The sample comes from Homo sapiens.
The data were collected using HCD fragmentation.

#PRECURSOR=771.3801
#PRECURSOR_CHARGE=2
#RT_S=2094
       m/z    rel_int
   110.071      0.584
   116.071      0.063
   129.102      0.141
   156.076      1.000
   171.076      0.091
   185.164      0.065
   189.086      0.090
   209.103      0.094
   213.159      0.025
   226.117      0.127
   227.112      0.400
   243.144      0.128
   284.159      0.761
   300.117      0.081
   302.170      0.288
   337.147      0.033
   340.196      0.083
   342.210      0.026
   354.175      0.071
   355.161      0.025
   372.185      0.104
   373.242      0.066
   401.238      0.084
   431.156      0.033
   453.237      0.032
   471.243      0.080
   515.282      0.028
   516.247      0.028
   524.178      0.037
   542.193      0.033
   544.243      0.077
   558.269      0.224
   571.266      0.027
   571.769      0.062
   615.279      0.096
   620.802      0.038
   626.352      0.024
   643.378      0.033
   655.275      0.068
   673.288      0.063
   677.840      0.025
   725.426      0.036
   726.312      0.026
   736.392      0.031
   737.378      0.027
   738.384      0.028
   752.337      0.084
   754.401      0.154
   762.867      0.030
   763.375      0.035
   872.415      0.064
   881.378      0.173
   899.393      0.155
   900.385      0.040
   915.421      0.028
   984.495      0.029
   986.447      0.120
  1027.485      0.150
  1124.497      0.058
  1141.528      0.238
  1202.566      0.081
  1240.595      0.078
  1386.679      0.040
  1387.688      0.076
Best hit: STLVNKEPDSMLAH - 99%
Chemical formula: C65H108N18O23S
Calculated mass: 1540.7555 Da
Explained intensity: 83%
Source protein: BTB/POZ domain-containing protein KCTD9 (KCTD9, Q7L273)
Location: 105-118
Precursor neutral mass: 1540.746 Da
Explained peaks:
156.076  y_1
284.159  b_3-H2O
110.071  imm(H)
227.112  y_2
302.170  b_3
1141.528  y_10
558.269  y_5
881.378  y_8-H2O
899.393  y_8
754.401  b_7-H2O
1027.485  y_9
243.144  NK internal
372.185  NKE internal
615.279  PDSMLA internal
209.103  y_2-H2O
171.076  b_2-H2O
189.086  b_2
752.337  y_7-H2O
401.238  b_4
340.196  y_3
300.117  PDS internal
1202.566  b_11
1240.595  y_11
544.243  PDSML internal
354.175  NKE-H2O internal
373.242  a_4
185.164  LV-CO internal
673.288  y_6
1124.497  y_10-NH3
1386.679  b_13
620.802  y_11^2
763.375  prec-NH3^2 13C
431.156  PDSM internal
643.378  b_6
762.867  prec-NH3^2
984.495  b_9
515.282  b_5
571.266  y_10^2
342.210  VNK internal
213.159  LV internal
626.352  b_6-NH3